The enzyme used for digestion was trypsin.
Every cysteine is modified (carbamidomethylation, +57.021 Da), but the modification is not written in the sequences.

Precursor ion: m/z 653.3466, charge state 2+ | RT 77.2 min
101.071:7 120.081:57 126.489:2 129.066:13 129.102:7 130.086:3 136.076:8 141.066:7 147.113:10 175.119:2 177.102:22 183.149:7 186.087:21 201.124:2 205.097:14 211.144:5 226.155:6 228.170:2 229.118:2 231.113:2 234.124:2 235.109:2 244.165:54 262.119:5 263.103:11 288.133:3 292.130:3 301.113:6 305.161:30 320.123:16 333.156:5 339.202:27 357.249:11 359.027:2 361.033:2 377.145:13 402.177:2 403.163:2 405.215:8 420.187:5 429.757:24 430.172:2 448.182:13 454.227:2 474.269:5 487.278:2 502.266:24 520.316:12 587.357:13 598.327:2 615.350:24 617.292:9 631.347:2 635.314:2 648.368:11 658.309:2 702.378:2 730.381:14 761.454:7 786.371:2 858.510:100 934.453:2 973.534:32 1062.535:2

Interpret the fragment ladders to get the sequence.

The precursor, m/z 653.3466 with charge state 2+, has neutral mass 1304.679 Da.

y series, C-terminal end first, starting from the mass of water plus a proton (19.018):
y1 147.113: +128.095 = K
y2 244.165: +97.052 = P
y3 357.249: +113.084 = L/I
y4 520.316: +163.067 = Y
y5 648.368: +128.052 = Q
y6 761.454: +113.086 = L/I
y7 858.510: +97.056 = P
y8 973.534: +115.024 = D
MH+ - last y ion: 332.15 = a gap of unknown composition

Stepping through the b ions from the N-terminus, beginning from a proton (1.007):
b ion 129.066: +128.059 = perhaps Q, or A + G (order unknown)
b ion 186.087: +57.021 = G
b ion 333.156: +147.069 = F
b ion 448.182: +115.026 = D
b ion 658.309: +210.127 = perhaps L/I + P (order unknown)
b ion 786.371: +128.062 = Q
b ion 1062.535: +276.164 = perhaps L/I + Y (order unknown)
The whole peptide (MH+ - H2O) lies 225.14 above the last b ion, matching perhaps K + P (order unknown)

So far the sequence reads (128.059 Da)GFDPLQYLPK, with masses in place of the unread parts. Any L could be I.

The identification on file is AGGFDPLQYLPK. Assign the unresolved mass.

128.059 Da is AG, whose residues add up to 128.059.
Whole peptide: calculated 1304.676 Da, measured 1304.679.

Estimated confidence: high
Identified fragments:
  101.07 a2+
  120.08 immonium F
  129.07 b2+
  129.10 y1-H2O+
  130.09 y1-NH3+
  136.08 immonium Y
  147.11 y1+
  177.10 int GF-CO
  183.15 int PL-CO
  186.09 b3+
  205.10 int GF
  211.14 int PL
  226.16 y2-H2O+
  235.11 int FD-CO
  244.17 y2+
  262.12 int GGF
  263.10 int FD
  292.13 int QY
  305.16 a4+
  320.12 int GFD
  333.16 b4+
  339.20 int PLQ
  357.25 y3+
  377.15 int GGFD
  405.22 int LQY
  420.19 a5+
  429.76 y7++
  430.17 b5-H2O+
  448.18 b5+
  454.23 int DPLQ
  487.28 y8++
  502.27 int PLQY
  520.32 y4+
  615.35 int PLQYL
  631.35 y5-NH3+
  648.37 y5+
  658.31 b7+
  761.45 y6+
  786.37 b8+
  858.51 y7+
  973.53 y8+
  1062.54 b10+